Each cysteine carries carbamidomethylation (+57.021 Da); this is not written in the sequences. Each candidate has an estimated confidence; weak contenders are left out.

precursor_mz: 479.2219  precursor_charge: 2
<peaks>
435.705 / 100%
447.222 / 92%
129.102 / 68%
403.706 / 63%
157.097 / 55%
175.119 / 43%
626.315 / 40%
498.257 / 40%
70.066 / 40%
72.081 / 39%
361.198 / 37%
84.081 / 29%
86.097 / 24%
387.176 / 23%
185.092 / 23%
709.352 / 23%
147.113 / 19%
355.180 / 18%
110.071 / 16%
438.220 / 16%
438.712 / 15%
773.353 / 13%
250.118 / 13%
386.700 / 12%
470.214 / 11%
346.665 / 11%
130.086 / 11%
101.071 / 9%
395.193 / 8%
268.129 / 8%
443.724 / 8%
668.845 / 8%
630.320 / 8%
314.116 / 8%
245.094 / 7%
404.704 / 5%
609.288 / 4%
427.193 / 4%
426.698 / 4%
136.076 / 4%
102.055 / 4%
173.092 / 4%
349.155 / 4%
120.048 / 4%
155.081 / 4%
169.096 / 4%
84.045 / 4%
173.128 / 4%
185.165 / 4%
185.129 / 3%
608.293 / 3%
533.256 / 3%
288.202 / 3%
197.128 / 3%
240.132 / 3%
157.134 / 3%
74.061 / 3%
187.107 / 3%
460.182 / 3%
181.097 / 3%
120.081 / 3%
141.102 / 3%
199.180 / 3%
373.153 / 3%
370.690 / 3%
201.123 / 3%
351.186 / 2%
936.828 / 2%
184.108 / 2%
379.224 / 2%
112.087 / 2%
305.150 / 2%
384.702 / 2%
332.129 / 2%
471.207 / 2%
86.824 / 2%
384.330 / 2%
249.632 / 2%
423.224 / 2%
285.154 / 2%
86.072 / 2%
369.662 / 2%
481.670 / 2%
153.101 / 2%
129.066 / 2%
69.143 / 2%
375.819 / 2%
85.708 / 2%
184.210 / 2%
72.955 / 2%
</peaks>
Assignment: SPM(+15.99)QHWR
Estimated probability: 99%
Mods: oxidation on M3 | Precursor mass error: +0.6 ppm | Measured neutral mass: 956.429 Da | Residues whose order the peaks leave open: none
Peak labels: 70.066 [Imm-P], 84.045 [Imm-Q-NH3], 101.071 [Imm-Q], 110.071 [Imm-H], 112.087 [Imm-R-NH3], 157.097 [a2], 175.119 [y1], 185.092 [b2], 245.094 [internal PM(+15.99)], 268.129 [b3-CH4SO], 305.150 [y4-NH3++], 314.116 [b3-H2O], 332.129 [b3], 355.180 [y5-CH4SO++], 361.198 [y2], 373.153 [internal PM(+15.99)Q], 387.176 [y5++], 403.706 [y6-CH4SO++], 427.193 [y6-NH3++], 435.705 [y6++], 447.222 [precursor-CH4SO++], 460.182 [b4], 470.214 [precursor-H2O++], 498.257 [y3], 609.288 [y4-NH3], 626.315 [y4], 709.352 [y5-CH4SO], 773.353 [y5]

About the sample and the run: Digestion was done with trypsin.